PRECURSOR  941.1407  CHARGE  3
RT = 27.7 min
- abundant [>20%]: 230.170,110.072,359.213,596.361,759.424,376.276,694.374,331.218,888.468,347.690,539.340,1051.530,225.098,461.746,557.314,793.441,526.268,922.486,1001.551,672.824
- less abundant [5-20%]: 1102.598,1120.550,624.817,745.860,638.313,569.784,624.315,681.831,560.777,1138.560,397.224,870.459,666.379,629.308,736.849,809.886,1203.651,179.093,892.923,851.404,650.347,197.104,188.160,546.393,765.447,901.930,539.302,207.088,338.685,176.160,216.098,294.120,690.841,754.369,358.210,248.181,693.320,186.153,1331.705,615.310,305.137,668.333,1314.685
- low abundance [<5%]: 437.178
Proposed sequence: (+229.16)-EPTHVEESHSQQTTLEYGYK(+229.16)
How sure: high
Next best: nothing close
Molecular formula: C118[13C]8H191N29[15N]2O42 | Calculated monoisotopic mass: 2820.3972 Da | Precursor mass error: +1.1 ppm | Bonds covered: 18 of 19 | Source protein: Titin (Ttn, A2ASS6) | Taxon: Mus musculus | Observed mass: 2820.400 Da | Residues the ladder does not order: P2-T3
Ions assigned: imm(H) (110.072), internal SH-CO (197.104), internal SH-H2O (207.088), internal SQ (216.098), internal SH (225.098), whole tag (230.170), a1 (331.218), b4-H2O 2+ (338.685), b4 2+ (347.690), b1 (359.213), y1 (376.276), b5 2+ (397.224), b6 2+ (461.746), b7 2+ (526.268), b3-H2O (539.302), y2 (539.340), b3 (557.314), b8-H2O 2+ (560.777), b8 2+ (569.784), y3 (596.361), b9-H2O 2+ (629.308), b9 2+ (638.313), a4 (666.379), b10-H2O 2+ (672.824), b10 2+ (681.831), internal PTHVEE (693.320), b4 (694.374), b11-H2O 2+ (736.849), b11 2+ (745.860), y4 (759.424), a5 (765.447), b5 (793.441), b12 2+ (809.886), b13-H2O 2+ (851.404), y5-H2O (870.459), y5 (888.468), b14-H2O 2+ (901.930), b6 (922.486), y6 (1001.551), b7 (1051.530), y7 (1102.598), b8-H2O (1120.550), b8 (1138.560), y8 (1203.651), y9-NH3 (1314.685), y9 (1331.705)

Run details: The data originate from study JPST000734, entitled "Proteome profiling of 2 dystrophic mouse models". Organism(s): Mus musculus. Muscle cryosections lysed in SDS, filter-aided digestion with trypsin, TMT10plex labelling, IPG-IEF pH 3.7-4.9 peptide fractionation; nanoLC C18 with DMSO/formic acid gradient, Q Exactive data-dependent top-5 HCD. The sample: strain: C57BL/6 background; material: tibialis anterior muscle; health: mixed: healthy and Duchenne muscular dystrophy models; time: 16 weeks of age; multiplexed genotypes: wild type, mdx, mdx52 (3 mice each); fraction: IEF fraction 69. Cleavage enzyme: trypsin. MS/MS on Q Exactive, fragmentation by HCD.